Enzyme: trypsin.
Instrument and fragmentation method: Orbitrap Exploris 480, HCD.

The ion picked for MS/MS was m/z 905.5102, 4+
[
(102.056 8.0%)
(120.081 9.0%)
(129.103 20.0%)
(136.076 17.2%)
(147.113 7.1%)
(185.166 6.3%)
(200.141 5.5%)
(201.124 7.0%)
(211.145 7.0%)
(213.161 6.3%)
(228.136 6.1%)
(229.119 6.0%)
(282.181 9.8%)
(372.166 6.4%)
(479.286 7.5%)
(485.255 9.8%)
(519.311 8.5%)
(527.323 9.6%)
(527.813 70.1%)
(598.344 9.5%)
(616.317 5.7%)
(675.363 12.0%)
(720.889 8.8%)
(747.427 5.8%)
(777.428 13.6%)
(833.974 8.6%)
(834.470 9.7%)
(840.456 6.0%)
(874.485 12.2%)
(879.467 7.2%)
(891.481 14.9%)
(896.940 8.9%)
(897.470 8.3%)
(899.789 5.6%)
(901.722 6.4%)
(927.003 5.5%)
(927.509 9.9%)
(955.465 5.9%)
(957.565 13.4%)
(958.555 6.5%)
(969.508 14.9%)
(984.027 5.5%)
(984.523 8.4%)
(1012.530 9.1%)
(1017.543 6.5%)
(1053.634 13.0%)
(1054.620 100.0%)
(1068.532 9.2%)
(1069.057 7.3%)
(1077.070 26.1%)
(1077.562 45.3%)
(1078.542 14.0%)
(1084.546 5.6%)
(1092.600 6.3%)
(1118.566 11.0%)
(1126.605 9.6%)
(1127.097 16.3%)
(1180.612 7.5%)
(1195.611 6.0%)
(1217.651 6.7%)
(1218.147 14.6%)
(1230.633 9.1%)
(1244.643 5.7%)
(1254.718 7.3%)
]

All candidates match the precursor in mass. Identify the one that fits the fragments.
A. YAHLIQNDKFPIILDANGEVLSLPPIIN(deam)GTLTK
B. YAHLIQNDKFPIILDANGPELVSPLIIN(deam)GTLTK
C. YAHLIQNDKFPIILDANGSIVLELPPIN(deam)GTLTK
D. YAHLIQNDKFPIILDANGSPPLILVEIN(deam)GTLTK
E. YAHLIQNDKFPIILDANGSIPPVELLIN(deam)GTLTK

Choose A, YAHLIQNDKFPIILDANGEVLSLPPIIN(deam)GTLTK. Looking at matched b and y ions, we get 23 for A, 16 for B, 18 for C, 16 for D and 16 for E.

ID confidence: good, 85%
Peak identities: y10 at 1054.620 | y10++ at 527.813 | b19++ at 1077.070 | y1-H2O at 129.103 | Imm-Y at 136.076 | b20++ M+1 at 1127.097 | b15++ at 891.481 | b22-NH3++ at 1218.147 | b13++ at 777.428 | y9 at 957.565 | b18+++ at 675.363 | b16++ M+1 at 927.509 | b4 at 485.255 | b14++ M+1 at 834.470 | b20++ at 1126.605 | b5 at 598.344 | b19-NH3++ at 1068.532 | b10 at 1230.633 | b18++ at 1012.530 | Imm-F at 120.081 | b12++ at 720.889 | b14++ at 833.974 | y5 at 519.311 | b17++ M+1 at 984.523 | Imm-E at 102.056 | y9++ at 479.286 | y12 at 1254.718 | y1 at 147.113 | int LS at 201.124 | int PI at 211.145 | b22-H2O++ at 1217.651 | b3 at 372.166 | int VL at 213.161 | int VL-CO at 185.166 | int LD at 229.119 | b8 at 955.465 | y7 at 747.427 | b16++ at 927.003 | b17++ at 984.027